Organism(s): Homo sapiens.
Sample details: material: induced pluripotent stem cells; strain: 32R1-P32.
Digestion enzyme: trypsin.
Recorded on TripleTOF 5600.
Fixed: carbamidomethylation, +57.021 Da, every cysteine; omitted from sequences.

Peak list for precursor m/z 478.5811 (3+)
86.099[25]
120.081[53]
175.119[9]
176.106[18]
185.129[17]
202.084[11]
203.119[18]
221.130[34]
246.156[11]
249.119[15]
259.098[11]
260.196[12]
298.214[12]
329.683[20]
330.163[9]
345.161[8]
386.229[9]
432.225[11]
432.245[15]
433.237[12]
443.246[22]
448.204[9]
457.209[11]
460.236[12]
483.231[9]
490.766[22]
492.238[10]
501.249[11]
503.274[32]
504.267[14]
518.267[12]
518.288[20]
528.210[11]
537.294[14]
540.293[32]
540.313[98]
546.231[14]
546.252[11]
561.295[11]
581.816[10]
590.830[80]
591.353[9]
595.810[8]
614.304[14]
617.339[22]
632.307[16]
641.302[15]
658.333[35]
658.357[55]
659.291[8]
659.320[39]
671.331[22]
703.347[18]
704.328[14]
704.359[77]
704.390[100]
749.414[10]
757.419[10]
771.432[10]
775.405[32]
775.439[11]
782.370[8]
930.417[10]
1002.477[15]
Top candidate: MVNSNLASVEELK
Confidence: 0.99
Theoretical neutral mass: 1432.7232 Da | Mass error: -1.2 ppm | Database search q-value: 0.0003 | Source protein: Pyruvate dehydrogenase E1 component subunit alpha, somatic form, mitochondrial (PDHA1, P08559) | Protein positions: 324-336 | Organism: Homo sapiens | Stretches of unproven order: M1-N3, S4-N5, L12-K13
Fragment assignments:
ion	m/z
a2	203.119
y2	260.196
b3	345.161
y4-NH3	501.249
y4	518.288
b5	546.231
y5	617.339
b6-H2O	641.302
b6	659.320
y6	704.390
y7-H2O	757.419
y7	775.405